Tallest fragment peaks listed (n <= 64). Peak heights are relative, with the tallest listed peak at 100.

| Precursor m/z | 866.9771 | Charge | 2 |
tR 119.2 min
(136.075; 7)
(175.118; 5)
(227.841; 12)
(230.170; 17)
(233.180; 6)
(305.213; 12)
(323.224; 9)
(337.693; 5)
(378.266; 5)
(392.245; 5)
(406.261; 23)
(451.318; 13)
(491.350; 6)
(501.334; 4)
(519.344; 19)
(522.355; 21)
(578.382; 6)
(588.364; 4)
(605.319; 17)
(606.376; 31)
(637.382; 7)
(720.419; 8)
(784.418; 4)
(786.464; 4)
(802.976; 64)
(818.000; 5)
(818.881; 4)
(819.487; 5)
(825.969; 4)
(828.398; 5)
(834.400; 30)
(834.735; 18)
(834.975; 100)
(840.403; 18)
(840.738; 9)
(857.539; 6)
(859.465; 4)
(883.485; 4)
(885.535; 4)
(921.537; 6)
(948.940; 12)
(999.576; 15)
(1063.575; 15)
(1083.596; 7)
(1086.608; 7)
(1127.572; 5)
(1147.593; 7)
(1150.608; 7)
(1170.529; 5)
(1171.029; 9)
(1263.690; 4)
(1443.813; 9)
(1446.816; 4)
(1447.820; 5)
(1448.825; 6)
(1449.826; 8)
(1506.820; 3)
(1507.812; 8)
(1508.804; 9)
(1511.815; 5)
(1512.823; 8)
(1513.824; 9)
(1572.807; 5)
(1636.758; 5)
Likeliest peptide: [TMTpro]-TISPM[Oxidation]VM[Oxidation]DAK[TMTpro] (near certain, 99%)
Elemental formula: C62[13C]14H131N13[15N]4O23S2; Theoretical neutral mass: 1731.9396 Da; Precursor mass error: +0.0 ppm; Matched intensity: 45%; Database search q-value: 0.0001; Protein match: Vinculin (VCL, P18206)
Marked peaks:
  305.213 intact tag
  378.266 a1
  406.261 b1
  451.318 y1
  491.350 a2
  501.334 b2-H2O
  519.344 b2
  522.355 y2
  578.382 a3
  588.364 b3-H2O
  606.376 b3
  637.382 y3
  720.419 y4-CH4SO
  784.418 y4
  786.464 b5-CH4SO
  819.487 y5-CH4SO
  834.975 p-CH4SO^2
  883.485 y5
  885.535 b6-CH4SO
  1063.575 y7-CH4SO
  1127.572 y7
  1147.593 b8-CH4SO
  1150.608 y8-CH4SO
  1263.690 y9-CH4SO

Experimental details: Species: Homo sapiens. Conditions of this sample: method: TMTpro 18-plex, Orbitrap HCD MS2. The protease here was trypsin. Peptide fragmentation: HCD.